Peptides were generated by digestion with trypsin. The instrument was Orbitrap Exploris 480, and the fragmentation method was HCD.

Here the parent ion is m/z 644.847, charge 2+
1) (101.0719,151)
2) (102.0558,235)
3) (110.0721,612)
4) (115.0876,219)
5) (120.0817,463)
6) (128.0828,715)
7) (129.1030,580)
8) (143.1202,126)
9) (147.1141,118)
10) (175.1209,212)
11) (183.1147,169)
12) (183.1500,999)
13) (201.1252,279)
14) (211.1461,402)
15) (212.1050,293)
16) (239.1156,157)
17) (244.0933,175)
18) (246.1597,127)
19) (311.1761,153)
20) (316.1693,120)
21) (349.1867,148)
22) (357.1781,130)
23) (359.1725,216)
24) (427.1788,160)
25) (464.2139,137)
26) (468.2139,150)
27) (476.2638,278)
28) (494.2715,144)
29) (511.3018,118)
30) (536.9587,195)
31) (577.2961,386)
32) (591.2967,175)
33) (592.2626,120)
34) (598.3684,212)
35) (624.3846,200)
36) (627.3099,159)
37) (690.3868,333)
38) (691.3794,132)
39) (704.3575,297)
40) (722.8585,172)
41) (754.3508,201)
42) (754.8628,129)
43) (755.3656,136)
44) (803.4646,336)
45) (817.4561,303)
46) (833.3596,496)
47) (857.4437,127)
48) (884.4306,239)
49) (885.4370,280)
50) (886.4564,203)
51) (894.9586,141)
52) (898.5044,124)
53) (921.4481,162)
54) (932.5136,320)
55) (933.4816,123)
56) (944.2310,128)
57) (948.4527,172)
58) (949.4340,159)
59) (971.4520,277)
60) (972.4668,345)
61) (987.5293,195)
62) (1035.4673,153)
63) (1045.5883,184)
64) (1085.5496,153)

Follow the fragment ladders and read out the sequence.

The precursor has m/z 644.847 and charge 2+, which gives a neutral mass of 1287.679 Da.

y ladder from the C-terminus, baseline water + proton = 19.018:
y1 175.1209: +156.1031 = R
y3 349.1867: +174.0658 = maybe A + C, or S + S; order not shown
y4 464.2139: +115.0272 = D
y5 577.2961: +113.0822 = L/I
y6 690.3868: +113.0907 = L/I
y7 803.4646: +113.0778 = L/I
y8 932.5136: +129.0490 = E
y9 1045.5883: +113.0747 = L/I
Subtracting the last y ion from MH+: 243.10 = maybe D + Q, or E + N, or G + W; order not shown

Series: b; read from: N-terminus; start: a proton (1.007):
b2 244.0933: +243.0860 = maybe D + Q, or E + N, or G + W; order not shown
b3 357.1781: +113.0848 = L/I

Together the steps give <gap 243.0860>LELLLD<gap 174.0658>R, with each open stretch written as its mass. L is written for L/I.

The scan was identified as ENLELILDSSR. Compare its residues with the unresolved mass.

Gap 243.0860 -> EN (243.086)
Gap 174.0658 -> SS (174.064)
Its calculated mass is 1287.667 Da, and the precursor gives 1287.679.

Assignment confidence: 0.99
Ions assigned:
102.0558  a1
175.1209  y1
244.0933  b2
349.1867  y3
357.1781  b3
464.2139  y4
468.2139  b4-18
577.2961  y5
690.3868  y6
803.4646  y7
932.5136  y8
1045.5883  y9